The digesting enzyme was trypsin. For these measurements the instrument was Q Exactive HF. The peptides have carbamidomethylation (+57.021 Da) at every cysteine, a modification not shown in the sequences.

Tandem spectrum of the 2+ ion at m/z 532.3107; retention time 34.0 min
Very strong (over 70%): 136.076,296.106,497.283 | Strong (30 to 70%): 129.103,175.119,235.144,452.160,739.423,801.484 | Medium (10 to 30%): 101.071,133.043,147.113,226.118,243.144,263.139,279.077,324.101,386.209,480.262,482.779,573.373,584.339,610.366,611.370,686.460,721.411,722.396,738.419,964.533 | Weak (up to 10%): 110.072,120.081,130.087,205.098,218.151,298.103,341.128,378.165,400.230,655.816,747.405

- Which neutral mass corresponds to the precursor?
  1062.607 Da, which is the difference m/z − 1.00728 multiplied by 2.

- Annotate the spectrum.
  147.113 y1 +K
218.151 y2 +A
573.373 y5 +NKI
686.460 y6 +L
801.484 y7 +D
482.779 y8++ +Y
263.139 b2 +VY
378.165 b3 +D
129.103 y1-H2O
130.087 y1-NH3
235.144 a2
136.076 imm. Y

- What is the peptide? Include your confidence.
  VYDLNKIAK (0.99)